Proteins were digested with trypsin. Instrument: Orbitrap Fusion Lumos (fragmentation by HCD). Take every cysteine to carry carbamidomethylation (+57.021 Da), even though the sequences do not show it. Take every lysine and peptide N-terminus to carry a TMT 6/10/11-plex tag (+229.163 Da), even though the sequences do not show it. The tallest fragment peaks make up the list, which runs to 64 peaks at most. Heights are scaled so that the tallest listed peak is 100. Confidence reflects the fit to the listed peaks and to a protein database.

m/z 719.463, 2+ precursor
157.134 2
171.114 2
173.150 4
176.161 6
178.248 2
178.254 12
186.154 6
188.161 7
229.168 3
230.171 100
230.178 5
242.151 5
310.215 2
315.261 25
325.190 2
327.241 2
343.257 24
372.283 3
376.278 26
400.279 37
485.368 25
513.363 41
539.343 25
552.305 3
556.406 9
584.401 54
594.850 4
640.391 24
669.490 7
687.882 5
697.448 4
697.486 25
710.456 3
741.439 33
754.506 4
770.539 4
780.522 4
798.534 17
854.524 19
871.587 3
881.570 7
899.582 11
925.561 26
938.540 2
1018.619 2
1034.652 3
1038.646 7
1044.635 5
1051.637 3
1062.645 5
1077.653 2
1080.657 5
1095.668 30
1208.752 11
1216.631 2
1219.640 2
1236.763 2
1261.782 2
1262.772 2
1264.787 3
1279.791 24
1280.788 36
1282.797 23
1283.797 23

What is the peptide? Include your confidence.
LGLALTTYK
How sure: 0.99
Alternatives: none close

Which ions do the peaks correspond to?
mz,ion
171.114,internal GL
230.171,cleaved tag
242.151,internal GLA
315.261,a1
343.257,b1
372.283,a2
376.278,y1
400.279,b2
485.368,a3
513.363,b3
539.343,y2
556.406,a4
584.401,b4
640.391,y3
669.490,a5
697.486,b5
710.456,parent-H2O 2+
741.439,y4
770.539,a6
780.522,b6-H2O
798.534,b6
854.524,y5
871.587,a7
881.570,b7-H2O
899.582,b7
925.561,y6
1034.652,a8
1038.646,y7
1044.635,b8-H2O
1062.645,b8
1077.653,y8-H2O
1095.668,y8

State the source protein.
Redox-sensing transcriptional repressor Rex (rex, B8FVF9), residues 94 to 102.